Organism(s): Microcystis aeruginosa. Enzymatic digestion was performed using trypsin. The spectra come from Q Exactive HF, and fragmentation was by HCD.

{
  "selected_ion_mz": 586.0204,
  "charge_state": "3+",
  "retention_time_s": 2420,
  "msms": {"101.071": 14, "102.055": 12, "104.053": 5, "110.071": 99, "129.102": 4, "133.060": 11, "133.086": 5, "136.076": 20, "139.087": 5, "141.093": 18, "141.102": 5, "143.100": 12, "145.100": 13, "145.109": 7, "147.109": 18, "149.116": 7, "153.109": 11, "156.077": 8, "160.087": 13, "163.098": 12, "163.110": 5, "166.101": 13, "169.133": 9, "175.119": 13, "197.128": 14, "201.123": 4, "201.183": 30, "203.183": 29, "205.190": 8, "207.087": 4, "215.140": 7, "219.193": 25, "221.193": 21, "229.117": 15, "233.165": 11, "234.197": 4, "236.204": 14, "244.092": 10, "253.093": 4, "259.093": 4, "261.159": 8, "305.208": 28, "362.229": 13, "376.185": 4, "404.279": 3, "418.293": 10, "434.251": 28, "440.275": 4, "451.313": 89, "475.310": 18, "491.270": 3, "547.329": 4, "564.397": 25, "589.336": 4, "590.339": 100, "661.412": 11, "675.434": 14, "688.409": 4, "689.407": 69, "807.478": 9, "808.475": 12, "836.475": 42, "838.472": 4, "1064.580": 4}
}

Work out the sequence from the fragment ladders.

With m/z 586.0204 and charge 3+, the precursor has a neutral mass of 1755.039 Da.

Here is the y series, read from the C-terminus and starting from water plus a proton (19.018):
y1 451.313: +432.295 = K(+304.21)
y2 564.397: +113.084 = L/I
y4 807.478: +243.081 = possibly D + Q, or E + N, or G + W (order not shown)
Spacing between the final y ion and MH+: 948.57 = unidentified residues

Take a proton (1.007) as the start and read the b series from the N-terminus:
b1 362.229: +361.222 = G with the terminal +304.21
b2 475.310: +113.081 = L/I
b3 590.339: +115.029 = D
b4 689.407: +99.068 = V
b5 836.475: +147.068 = F
b7 1064.580: +228.105 = possibly D + L/I, or E + V, or M + P, or N + N (order not shown)
Final b -> MH+ less water: 673.46 = unidentified residues

Joining the ladders at b 836.475 and y 807.478: 113.10 = L/I
Joining the ladders at b 1064.580 and y 807.478: 115.00 = D
Joining the ladders at b 1064.580 and y 564.397: 128.08 = Q

The spectrum is assigned to (+304.21)-GIDVFLDQIK(+304.21), calculated mass 1755.039 Da. Caveat: nothing in these steps tells L from I.

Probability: 99%
Fragment annotation:
- 101.071: imm Q
- 305.208: intact tag
- 362.229: b1
- 376.185: int. FLD
- 451.313: y1
- 475.310: b2
- 564.397: y2
- 590.339: b3
- 661.412: a4
- 675.434: y3-NH3
- 689.407: b4
- 807.478: y4
- 808.475: a5
- 836.475: b5
- 1064.580: b7